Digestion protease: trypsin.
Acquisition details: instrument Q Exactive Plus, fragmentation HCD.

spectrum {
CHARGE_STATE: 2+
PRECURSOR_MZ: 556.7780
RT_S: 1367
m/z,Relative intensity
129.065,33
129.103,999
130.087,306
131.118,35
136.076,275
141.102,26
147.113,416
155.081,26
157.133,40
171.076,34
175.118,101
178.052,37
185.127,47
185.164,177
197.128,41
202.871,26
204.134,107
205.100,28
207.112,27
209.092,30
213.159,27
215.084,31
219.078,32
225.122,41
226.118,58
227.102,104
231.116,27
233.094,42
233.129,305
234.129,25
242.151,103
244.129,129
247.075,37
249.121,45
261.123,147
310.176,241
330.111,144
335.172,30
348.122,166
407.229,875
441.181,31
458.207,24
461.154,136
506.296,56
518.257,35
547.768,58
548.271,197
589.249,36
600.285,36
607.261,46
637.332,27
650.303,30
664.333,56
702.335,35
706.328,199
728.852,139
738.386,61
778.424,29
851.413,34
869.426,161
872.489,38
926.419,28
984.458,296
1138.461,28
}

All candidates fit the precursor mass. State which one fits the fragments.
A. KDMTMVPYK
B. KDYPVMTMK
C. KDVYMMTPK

A

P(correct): 0.99
Assigned peaks: 129.10 (y1-H2O), 130.09 (y1-NH3), 136.08 (imm(Y)), 147.11 (y1), 197.13 (internal VP), 205.10 (internal MT-CO), 215.08 (internal MT-H2O), 219.08 (internal DM-CO), 226.12 (b2-H2O), 227.10 (b2-NH3), 231.12 (internal MV), 233.09 (internal MT), 233.13 (internal PY-CO), 244.13 (b2), 247.08 (internal DM), 261.12 (internal PY), 310.18 (y2), 330.11 (internal DMT-H2O), 348.12 (internal DMT), 407.23 (y3), 458.21 (b4-H2O), 506.30 (y4), 547.77 (precursor-H2O++), 548.27 (precursor-NH3++), 589.25 (b5-H2O), 607.26 (b5), 637.33 (y5), 706.33 (b6), 738.39 (y6), 851.41 (y7-H2O), 869.43 (y7), 984.46 (y8)